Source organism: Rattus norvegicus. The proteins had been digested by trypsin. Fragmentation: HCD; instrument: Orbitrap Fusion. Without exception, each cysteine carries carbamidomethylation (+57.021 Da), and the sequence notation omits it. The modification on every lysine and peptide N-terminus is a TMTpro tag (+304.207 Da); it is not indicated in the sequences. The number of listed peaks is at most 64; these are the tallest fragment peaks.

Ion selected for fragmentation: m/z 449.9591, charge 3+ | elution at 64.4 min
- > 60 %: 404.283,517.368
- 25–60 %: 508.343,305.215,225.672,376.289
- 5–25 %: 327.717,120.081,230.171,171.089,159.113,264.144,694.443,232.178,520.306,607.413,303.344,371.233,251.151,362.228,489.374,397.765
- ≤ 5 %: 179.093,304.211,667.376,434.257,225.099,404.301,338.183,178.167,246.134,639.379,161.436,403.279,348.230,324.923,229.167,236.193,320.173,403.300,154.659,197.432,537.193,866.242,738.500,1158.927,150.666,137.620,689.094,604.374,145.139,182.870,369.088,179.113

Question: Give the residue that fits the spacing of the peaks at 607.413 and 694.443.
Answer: A gap of 87.030 fits serine (S), residue mass 87.032.

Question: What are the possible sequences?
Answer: VIHSVGK
Posterior probability: 0.90

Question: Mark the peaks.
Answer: [(508.343, "y2"), (607.413, "y3"), (304.211, "y3(2+)"), (694.443, "y4"), (404.283, "b1"), (517.368, "b2"), (327.717, "b3(2+)"), (371.233, "b4(2+)"), (362.228, "b4-18(2+)"), (376.289, "a1"), (489.374, "a2"), (225.099, "internal HS"), (251.151, "internal IH"), (320.173, "internal IHS-18"), (338.183, "internal IHS"), (305.215, "cleaved tag")]

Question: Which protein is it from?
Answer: Ataxin-10 (Atxn10, Q9ER24), residues 339 to 345.

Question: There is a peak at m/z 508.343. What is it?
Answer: m/z 508.343 represents y2, namely the last 2 residues (GK), charge 1+.

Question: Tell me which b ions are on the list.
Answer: b1, b2, b3 and b4.